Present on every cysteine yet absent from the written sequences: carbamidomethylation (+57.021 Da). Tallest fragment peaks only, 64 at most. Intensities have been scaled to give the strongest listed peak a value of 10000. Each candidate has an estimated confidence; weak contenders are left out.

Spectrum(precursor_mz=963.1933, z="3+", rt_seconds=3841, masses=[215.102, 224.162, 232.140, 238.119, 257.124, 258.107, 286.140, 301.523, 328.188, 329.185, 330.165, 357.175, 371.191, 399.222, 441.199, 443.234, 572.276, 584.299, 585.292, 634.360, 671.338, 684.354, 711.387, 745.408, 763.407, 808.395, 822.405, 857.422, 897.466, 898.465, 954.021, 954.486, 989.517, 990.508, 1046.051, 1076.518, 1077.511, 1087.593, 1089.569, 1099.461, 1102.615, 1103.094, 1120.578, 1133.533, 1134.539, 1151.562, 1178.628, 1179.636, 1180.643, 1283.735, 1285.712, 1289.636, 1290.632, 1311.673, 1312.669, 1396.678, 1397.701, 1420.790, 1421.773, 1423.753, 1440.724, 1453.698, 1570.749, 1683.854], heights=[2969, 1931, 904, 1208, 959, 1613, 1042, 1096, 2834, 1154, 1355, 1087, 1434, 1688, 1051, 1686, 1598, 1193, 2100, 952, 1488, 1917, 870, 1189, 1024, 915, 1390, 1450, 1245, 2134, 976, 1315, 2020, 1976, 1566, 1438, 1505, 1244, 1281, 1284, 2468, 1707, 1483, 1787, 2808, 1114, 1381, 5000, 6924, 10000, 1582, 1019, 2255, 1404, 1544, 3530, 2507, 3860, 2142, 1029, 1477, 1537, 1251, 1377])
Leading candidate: DVIAEGVILANGDTVHPVSVEQTLLAAR, probable, 90%
Molecular formula: C126H211N35O42
Theoretical neutral mass: 2886.5451 Da
Precursor mass error: +4.5 ppm
Matched intensity: 40%
Bond coverage: 12 of 27
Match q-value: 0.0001
Observed mass: 2886.558 Da
Ions assigned:
215.102  b2
258.107  internal-AEG
286.140  internal-EGV
328.188  b3
357.175  internal-VEQ
371.191  internal-IAEG
399.222  b4
585.292  b6
684.354  b7
954.021  y18(2+)
989.517  y19(2+)
1046.051  y20(2+)
1087.593  y10
1102.615  y21(2+)
1180.643  y23(2+)
1283.735  y12
1420.790  y13
1683.854  b17-H2O

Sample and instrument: organism=Streptomyces peucetius subsp. caesius. Digestion of the proteins employed trypsin. Peptides were fragmented with HCD and the spectra were recorded on Q Exactive HF.